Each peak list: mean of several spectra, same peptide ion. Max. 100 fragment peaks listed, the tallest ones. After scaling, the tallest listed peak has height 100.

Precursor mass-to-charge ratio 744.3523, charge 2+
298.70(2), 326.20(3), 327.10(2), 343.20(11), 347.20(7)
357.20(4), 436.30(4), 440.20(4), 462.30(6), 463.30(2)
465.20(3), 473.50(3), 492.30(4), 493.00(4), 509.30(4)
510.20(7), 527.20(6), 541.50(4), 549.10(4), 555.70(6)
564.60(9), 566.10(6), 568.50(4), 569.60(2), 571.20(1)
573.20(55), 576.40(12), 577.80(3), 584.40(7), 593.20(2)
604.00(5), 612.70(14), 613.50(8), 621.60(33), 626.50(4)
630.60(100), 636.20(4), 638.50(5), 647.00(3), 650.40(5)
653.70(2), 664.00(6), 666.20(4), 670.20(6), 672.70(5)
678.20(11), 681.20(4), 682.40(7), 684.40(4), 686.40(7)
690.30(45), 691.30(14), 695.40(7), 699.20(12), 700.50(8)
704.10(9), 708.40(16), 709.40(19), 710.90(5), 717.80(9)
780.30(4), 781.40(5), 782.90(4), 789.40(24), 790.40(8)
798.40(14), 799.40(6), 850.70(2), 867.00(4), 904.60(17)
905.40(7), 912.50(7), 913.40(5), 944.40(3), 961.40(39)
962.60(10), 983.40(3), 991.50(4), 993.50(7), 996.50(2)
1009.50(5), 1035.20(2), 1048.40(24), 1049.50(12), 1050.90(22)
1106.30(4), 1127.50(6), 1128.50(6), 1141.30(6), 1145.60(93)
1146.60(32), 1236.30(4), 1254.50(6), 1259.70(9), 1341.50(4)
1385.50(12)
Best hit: IDNPSGDVNNDLSK
Confidence: 0.99
Modified residues: none
Formula: C60H98N18O26
Monoisotopic mass: 1486.6900 Da
Explained intensity: 69%
Order not fixed by the main ion series: I1-D2
Assignments: b3-NH3 at 326.20; b3 at 343.20; y3 at 347.20; b4 at 440.20; y4 at 462.30; y4 isotope at 463.30; b5-H2O at 509.30; b5-NH3 at 510.20; b5 at 527.20; y11++ at 573.20; y5 at 576.40; b6 at 584.40; y12-H2O++ at 621.60; y12++ at 630.60; b7-H2O at 681.20; b7-NH3 at 682.40; y6 at 690.30; y6 isotope at 691.30; b7 at 699.20; b8-H2O at 780.30; b8-NH3 at 781.40; y7 at 789.40; y7 isotope at 790.40; b8 at 798.40; b8 isotope at 799.40; y8 at 904.60; y8 isotope at 905.40; b9 at 912.50; b9 isotope at 913.40; y9-NH3 at 944.40; y9 at 961.40; y9 isotope at 962.60; b10-NH3 at 1009.50; y10 at 1048.40; y10 isotope at 1049.50; y11-H2O at 1127.50; y11-NH3 at 1128.50; y11 at 1145.60; y11 isotope at 1146.60; b12 at 1254.50; y12 at 1259.70; b13 at 1341.50

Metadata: Sample from Schizosaccharomyces pombe. Fragment ions were generated by CID. Fragment m/z values are accurate only to about 0.5.